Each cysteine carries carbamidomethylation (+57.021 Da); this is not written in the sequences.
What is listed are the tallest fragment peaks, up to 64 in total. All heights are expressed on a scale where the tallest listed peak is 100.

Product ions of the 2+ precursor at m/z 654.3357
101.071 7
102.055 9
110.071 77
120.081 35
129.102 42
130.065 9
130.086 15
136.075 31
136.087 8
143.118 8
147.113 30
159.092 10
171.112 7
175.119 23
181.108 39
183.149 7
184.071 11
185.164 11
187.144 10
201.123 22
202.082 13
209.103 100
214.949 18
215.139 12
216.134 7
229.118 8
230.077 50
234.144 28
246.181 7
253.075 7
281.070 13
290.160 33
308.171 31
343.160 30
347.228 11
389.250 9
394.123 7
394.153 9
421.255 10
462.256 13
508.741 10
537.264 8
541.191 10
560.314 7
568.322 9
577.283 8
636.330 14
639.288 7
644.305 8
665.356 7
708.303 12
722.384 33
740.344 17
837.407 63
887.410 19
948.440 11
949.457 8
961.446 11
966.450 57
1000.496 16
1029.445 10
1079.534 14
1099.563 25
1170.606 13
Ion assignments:
y1 +K	147.113
y2 +S	234.144
y3 +L	347.228
y4 +D	462.256
y5 +D	577.283
y6 +Y	740.344
y7 +F	887.410
y8 +I	1000.496
y9 +V	1099.563
y10 +A	1170.606
b2 +HA	209.103
b3 +V	308.171
b4 +I	421.255
b5 +F	568.322
b8 +YDD	961.446
y1-H2O	129.102
y1-NH3	130.086
y2-H2O	216.134
b3-H2O	290.160
a2	181.108
AV-CO internal	143.118
AV internal	171.112
LS internal	201.123
DL internal	229.118
YDD internal	394.123
FYDD internal	541.191
immonium H	110.071
immonium F	120.081
immonium Y	136.075
Matches: {"HAVIFYDDLSK": "99%"}
PTMs: none
Chemical formula: C61H90N14O18
Calculated monoisotopic mass: 1306.6558 Da
Error: +0.8 ppm
Intensity explained: 56%
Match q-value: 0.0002
Order not fixed by the main ion series: none

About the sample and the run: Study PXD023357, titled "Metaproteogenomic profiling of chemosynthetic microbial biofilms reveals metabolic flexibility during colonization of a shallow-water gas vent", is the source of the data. Experimental condition: organism: microbial mat metagenome (Epsilon- and Gammaproteobacteria); material: filamentous microbial biofilm; setting: shallow-water marine gas vent, about 3 m depth; extract: total protein, Laemmli buffer and urea, in-gel trypsin digest; method: label-free nanoLC-MS/MS, C18, Q Exactive HF, data-dependent acquisition. Digest: trypsin.